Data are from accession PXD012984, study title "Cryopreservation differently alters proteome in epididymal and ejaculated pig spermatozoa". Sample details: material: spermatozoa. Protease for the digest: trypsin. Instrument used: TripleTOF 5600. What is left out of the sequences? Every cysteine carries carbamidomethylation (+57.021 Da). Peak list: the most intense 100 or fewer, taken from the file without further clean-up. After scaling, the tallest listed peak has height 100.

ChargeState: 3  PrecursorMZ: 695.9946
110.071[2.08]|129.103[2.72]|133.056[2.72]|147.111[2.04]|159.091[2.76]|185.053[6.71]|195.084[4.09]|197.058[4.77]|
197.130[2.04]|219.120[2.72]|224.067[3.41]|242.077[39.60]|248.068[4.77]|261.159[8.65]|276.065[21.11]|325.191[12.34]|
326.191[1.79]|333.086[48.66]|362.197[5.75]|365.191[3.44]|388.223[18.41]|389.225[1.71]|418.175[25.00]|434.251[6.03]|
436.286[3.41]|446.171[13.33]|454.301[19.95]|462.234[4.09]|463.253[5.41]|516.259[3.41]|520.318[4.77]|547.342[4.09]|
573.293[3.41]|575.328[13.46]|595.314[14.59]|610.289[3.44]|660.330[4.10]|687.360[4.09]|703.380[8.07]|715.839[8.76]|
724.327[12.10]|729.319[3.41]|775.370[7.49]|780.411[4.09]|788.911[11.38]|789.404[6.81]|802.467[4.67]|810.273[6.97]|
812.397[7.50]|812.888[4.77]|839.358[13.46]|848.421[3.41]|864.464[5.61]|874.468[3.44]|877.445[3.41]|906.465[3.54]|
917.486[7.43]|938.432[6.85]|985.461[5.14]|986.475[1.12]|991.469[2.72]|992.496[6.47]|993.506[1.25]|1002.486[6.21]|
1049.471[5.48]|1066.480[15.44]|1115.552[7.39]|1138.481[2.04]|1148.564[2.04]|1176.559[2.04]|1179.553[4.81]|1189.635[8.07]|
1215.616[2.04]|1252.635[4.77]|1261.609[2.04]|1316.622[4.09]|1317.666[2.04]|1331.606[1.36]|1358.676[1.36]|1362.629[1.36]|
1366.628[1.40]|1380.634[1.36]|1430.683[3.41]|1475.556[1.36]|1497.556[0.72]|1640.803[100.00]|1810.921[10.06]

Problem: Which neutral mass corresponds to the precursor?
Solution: That works out to 2084.962 Da: (m/z − 1.00728) × 3.

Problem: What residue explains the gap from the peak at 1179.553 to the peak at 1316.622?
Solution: Observed difference: 137.069. Matching residue: histidine (H). Residue mass: 137.059.

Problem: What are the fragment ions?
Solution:
y1 +K	147.111
y2 +N	261.159
y3 +T	362.197
y4 +T	463.253
y5 +M[Oxidation]	610.289
y7 +GG	724.327
y8 +D	839.358
y9 +V	938.432
y10 +Q	1066.480
y11 +L	1179.553
y12 +H	1316.622
y13 +N	1430.683
y13^2+	715.839
y15 +PL	1640.803
y16^2+ +I	877.445
y17 +G	1810.921
b2 +DC	276.065
b3 +G	333.086
b4 +I	446.171
b10	1148.564
b12 +VD	1362.629
y1-H2O	129.103
y7-CH4SO	660.330
y10-NH3	1049.471
y12-CH4SO	1252.635
y15-NH3^2+	812.397
b9-H2O	1002.486
a2	248.068
a4	418.175
int LNH	365.191
int PLNHL	575.328
immonium H	110.071

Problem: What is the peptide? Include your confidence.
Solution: DCGIPLNHLQVDGGM[Oxidation]TTNK
Confidence: firm, 99%

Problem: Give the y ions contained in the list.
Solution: y1, y2, y3, y4, y5, y7, y8, y9, y10, y11, y12, y13, y15, y16 and y17.